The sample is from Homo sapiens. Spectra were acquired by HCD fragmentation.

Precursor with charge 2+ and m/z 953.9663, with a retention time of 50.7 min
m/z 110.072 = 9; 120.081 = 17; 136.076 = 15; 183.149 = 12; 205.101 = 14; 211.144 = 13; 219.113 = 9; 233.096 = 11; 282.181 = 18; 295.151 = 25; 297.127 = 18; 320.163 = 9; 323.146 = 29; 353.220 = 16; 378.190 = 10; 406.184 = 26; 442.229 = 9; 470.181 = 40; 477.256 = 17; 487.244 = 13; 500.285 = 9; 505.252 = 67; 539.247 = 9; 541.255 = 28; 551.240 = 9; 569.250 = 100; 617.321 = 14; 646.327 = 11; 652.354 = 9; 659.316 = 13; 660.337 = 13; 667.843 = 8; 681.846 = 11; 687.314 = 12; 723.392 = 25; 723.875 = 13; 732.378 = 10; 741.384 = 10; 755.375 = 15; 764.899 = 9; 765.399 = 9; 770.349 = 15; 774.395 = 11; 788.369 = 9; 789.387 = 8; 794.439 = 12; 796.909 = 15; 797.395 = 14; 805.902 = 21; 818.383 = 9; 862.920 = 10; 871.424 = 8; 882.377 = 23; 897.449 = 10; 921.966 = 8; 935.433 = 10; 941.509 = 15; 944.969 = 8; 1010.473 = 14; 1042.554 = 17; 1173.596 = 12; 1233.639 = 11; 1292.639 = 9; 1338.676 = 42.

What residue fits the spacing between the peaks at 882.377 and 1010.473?
The gap comes to 128.096. The residue that fits is lysine (K), residue mass 128.095.

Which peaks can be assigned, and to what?
imm. H: 110.072
imm. F: 120.081
PL-CO internal: 183.149
TM-CO internal: 205.101
PL internal: 211.144
AF internal: 219.113
TM internal: 233.096
PLA internal: 282.181
a_4: 295.151
y_2: 297.127
b_4: 323.146
PLAA internal: 353.220
b_5-CH4SO: 406.184
PTDK internal: 442.229
b_5: 470.181
PLAAF internal: 500.285
b_6-CH4SO: 505.252
a_6: 541.255
b_6-H2O: 551.240
b_6: 569.250
b_13^2+: 646.327
b_14^2+: 681.846
y_6: 687.314
b_15^2+: 755.375
b_16-NH3^2+: 797.395
b_16^2+: 805.902
b_9-CH4SO: 818.383
b_17^2+: 871.424
b_9: 882.377
y_8: 897.449
precursor-CH4SO^2+: 921.966
b_10: 1010.473
y_12: 1338.676

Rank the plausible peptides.
GAGHM(ox)VPTDKPLAAFTMF (confidence 99%)

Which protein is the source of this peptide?
Lysosomal protective protein (CTSA, P10619), residues 454 to 471.

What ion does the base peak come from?
The signal at m/z 569.250 corresponds to b_6, namely the first 6 residues (GAGHMV), charge 1+.

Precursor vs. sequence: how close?
Theory gives m/z 953.9631; the error is then +3.3 ppm.

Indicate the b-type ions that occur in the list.
b4, b5, b6, b9, b10, b13, b14, b15, b16 and b17.